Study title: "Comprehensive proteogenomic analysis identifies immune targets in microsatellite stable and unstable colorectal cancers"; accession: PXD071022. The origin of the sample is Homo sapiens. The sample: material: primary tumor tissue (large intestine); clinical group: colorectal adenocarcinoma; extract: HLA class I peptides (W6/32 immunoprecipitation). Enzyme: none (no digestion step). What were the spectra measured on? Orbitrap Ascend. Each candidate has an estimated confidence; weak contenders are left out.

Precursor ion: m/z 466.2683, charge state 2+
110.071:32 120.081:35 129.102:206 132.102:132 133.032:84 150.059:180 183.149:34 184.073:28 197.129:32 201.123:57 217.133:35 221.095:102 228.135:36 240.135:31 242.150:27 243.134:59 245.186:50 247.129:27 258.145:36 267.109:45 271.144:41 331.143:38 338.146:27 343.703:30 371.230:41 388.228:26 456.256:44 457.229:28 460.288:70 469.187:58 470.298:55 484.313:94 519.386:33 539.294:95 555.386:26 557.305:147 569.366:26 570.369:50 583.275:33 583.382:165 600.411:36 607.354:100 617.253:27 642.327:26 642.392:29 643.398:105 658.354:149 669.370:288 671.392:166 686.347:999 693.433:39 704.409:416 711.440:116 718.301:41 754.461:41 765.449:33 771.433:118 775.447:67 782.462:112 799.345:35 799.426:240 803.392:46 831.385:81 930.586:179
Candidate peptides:
1. KELLVQAM, probability 99%
Mods: none; Intensity explained: 15%; Backbone bonds with an ion: 6 of 7; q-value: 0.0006; Protein: Protein DOP1A (DOP1A, Q5JWR5); Protein positions: 325-332; Precursor neutral mass: 930.522 Da
Fragment annotation: [(150.059, "y1"), (221.095, "y2"), (240.135, "b2-H2O"), (258.145, "b2"), (331.143, "y3-H2O"), (371.230, "b3"), (484.313, "b4"), (555.386, "a5"), (583.382, "b5"), (693.433, "b6-H2O"), (711.440, "b6"), (765.449, "b7-NH3")]